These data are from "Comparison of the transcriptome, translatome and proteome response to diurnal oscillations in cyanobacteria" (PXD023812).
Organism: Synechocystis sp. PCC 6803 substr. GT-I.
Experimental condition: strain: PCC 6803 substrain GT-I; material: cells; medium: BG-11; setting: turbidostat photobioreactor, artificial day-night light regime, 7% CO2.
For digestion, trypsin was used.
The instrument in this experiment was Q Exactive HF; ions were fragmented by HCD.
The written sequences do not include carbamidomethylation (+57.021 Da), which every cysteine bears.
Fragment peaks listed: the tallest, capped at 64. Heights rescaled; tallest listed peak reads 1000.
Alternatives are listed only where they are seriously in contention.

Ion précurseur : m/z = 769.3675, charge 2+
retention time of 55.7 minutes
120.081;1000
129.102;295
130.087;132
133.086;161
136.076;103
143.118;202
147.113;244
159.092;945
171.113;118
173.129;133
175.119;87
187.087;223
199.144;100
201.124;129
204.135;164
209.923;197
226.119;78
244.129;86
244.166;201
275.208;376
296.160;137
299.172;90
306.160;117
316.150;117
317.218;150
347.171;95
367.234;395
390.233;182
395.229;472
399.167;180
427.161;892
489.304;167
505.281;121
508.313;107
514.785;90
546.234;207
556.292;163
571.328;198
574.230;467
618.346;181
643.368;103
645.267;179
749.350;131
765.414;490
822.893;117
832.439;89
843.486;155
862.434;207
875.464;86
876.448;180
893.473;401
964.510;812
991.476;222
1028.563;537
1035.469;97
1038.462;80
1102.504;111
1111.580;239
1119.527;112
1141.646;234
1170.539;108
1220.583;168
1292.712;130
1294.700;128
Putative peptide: [-17.0265]-QEWFAQFEVDKK
Match confidence: near certain
Not ruled out: none
Backbone bonds with an ion: 9 of 11
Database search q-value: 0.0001
Protein match: Sll0414 protein (sll0414, Q55112)
Protein positions: 221-232
Species: Synechocystis sp.
Measured neutral mass: 1536.720 Da
Order taken from the database: Q1-W3
What each peak is:
immonium F	120.081
y1-H2O	129.102
y1-NH3	130.087
y1	147.113
immonium W	159.092
internal DK	244.129
y2	275.208
internal FAQ	347.171
y3	390.233
a3	399.167
b3	427.161
y4	489.304
a4	546.234
y9++	556.292
b4	574.230
y5	618.346
b5	645.267
y6	765.414
y7-H2O	875.464
y7-NH3	876.448
y7	893.473
y8	964.510
y9	1111.580
Likely co-fragmented peptide: GLFTQELEDGMLGK, 2+, precursor 769.38. Ions: b2 171.113, y2 204.135, y3 317.218, y5 505.281, y7 749.350, y8 862.434, y9 991.476, y11 1220.583